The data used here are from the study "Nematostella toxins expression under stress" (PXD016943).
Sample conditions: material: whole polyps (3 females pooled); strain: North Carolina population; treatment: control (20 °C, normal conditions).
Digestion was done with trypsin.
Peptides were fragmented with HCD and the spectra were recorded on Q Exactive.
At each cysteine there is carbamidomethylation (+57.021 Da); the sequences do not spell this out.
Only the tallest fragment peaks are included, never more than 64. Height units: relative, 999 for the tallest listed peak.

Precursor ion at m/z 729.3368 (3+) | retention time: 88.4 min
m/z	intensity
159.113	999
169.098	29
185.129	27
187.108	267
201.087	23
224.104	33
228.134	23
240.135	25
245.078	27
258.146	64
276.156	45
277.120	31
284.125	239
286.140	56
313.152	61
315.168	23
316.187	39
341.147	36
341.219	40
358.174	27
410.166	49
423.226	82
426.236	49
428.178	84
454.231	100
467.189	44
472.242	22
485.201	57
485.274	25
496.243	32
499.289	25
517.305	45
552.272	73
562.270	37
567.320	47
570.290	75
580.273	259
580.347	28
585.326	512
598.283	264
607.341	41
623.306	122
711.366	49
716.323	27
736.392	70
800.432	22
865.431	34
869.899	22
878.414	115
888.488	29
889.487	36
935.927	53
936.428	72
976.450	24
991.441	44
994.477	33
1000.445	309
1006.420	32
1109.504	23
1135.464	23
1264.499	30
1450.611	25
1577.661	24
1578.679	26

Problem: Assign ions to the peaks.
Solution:
y2 276.156
y3 423.226
y4 552.272
y5 623.306
y6 736.392
y7 865.431
y8 994.477
y9 1109.504
y14 2+ 878.414
y15 2+ 935.927
y16 2+ 1000.445
b2 187.108
b6 716.323
b8 976.450
b12 1450.611
y2-H2O 258.146
y14-NH3 2+ 869.899
y16-H2O 2+ 991.441
b2-H2O 169.098
a2 159.113
internal LA 185.129
internal AE 201.087
internal ED 245.078
internal EF 277.120
y15 2+ M+1 936.428

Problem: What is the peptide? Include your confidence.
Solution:
1. SVEDERPYTDEELAEFEK, very high